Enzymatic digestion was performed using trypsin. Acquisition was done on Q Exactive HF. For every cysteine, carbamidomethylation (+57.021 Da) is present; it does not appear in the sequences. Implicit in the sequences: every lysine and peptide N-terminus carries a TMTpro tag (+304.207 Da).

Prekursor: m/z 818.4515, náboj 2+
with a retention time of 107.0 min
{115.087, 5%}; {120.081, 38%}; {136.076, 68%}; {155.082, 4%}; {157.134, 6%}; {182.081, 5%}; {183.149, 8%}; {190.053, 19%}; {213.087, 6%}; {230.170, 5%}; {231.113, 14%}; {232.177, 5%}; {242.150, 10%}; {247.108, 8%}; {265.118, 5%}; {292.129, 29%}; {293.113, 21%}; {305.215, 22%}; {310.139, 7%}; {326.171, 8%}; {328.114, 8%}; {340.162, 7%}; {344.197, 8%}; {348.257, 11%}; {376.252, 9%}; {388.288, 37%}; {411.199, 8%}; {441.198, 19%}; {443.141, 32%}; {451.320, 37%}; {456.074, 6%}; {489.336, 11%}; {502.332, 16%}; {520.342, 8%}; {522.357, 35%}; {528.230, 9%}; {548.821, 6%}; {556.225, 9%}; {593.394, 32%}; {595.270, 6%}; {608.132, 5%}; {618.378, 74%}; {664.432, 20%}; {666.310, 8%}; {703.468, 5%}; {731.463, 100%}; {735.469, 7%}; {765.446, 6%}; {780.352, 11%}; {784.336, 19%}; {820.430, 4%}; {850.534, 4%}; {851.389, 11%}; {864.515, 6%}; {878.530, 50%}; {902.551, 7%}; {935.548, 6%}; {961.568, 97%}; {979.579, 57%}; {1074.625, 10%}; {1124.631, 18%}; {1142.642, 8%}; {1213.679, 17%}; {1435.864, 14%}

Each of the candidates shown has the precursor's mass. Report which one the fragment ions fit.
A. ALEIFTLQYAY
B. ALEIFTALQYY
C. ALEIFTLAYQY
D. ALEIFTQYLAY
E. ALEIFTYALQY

The answer is ALEIFTYALQY, option E.

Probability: 99%
Fragment matches:
ion	m/z
imm(F)	120.081
imm(Y)	136.076
y1	182.081
internal-LQ	242.150
internal-TY-H2O	247.108
internal-TY	265.118
y2-H2O	292.129
y2-NH3	293.113
tag ion	305.215
y2	310.139
a1	348.257
b1	376.252
b2	489.336
b3	618.378
a4	703.468
b4	731.463
a5	850.534
b5	878.530
b6-H2O	961.568
b6	979.579
b7-H2O	1124.631
b7	1142.642
b8	1213.679